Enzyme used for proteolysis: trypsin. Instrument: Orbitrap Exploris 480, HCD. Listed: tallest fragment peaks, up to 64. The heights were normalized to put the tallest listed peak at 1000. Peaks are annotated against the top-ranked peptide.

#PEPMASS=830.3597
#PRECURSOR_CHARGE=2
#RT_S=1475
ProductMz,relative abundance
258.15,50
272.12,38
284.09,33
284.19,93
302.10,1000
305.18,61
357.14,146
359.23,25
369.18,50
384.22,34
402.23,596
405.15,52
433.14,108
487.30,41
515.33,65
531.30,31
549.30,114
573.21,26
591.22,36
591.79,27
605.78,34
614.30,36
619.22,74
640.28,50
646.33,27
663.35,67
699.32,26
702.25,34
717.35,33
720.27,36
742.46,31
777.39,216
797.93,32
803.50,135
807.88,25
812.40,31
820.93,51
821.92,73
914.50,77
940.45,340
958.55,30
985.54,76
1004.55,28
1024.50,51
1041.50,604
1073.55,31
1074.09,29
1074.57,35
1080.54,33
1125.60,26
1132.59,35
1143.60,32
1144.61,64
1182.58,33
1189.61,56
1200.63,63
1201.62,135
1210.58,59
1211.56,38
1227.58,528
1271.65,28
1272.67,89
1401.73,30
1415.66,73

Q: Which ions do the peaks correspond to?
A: b(3) 302.10 | y(9) 1041.50 | y(4) 402.23 | y(10) 1227.58 | y(8) 940.45 | y(7) 777.39 | y(5) 549.30 | b(4) 433.14 | b(5) 619.22 | y(6) 663.35 | y(3) 305.18 | a(4) 405.15 | y(10)++ 614.30 | b(6) 720.27 | a(5) 591.22 | b(6)-H2O 702.25 | y(4)-H2O 384.22 | y(10)-NH3++ 605.78 | b(3)-H2O 284.09 | y(5)-H2O 531.30 | y(12)-H2O++ 699.32

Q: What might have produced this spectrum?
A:
1. DEGMWTYNNFPSAK (confidence 0.99)

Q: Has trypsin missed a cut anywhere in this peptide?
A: The peptide contains none.

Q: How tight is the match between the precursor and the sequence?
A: Calc. m/z 830.3590, error +0.8 ppm.

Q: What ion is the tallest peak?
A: m/z 302.10, ion b(3), the first 3 residues (DEG), charge 1+.

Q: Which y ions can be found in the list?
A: y3, y4, y5, y6, y7, y8, y9 and y10.